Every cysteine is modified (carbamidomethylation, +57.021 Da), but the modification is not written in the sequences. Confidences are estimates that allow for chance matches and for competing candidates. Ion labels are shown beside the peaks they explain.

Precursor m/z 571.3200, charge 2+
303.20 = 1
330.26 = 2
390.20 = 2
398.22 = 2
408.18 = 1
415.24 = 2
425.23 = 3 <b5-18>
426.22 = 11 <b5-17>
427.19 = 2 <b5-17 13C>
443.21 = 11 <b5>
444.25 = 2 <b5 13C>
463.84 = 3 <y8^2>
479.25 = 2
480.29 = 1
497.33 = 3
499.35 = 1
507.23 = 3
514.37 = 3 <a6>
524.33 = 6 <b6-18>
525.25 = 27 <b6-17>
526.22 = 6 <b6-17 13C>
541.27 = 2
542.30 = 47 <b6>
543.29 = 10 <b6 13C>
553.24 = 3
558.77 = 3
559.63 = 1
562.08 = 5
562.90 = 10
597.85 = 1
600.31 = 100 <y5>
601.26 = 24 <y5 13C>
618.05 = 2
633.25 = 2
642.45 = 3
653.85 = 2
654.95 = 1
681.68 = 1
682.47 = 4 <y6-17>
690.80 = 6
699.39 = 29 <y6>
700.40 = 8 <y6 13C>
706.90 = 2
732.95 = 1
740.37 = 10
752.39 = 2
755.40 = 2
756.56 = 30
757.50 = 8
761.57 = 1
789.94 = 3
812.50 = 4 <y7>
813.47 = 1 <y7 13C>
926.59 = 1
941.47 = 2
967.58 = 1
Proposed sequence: SGANLVPLSQR (prob. 99%)
PTMs: none | Monoisotopic mass: 1140.6251 Da | Error: +0.3 ppm | Explained intensity: 70% | Bonds covered: 4 of 10 | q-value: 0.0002 | Protein: anthranilate synthase (CHLRE_06g306601v5, A0A2K3DRC8) | Protein positions: 92-102 | Observed mass: 1140.625 Da

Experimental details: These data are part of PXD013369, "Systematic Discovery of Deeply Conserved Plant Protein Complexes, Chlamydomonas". Organism(s): Chlamydomonas reinhardtii. Conditions of this sample: run type: fraction series; material: whole cells; fraction: 50. Enzymatic digestion was performed using trypsin. Fragmentation was carried out by CID. Fragment tolerance: 0.5 m/z.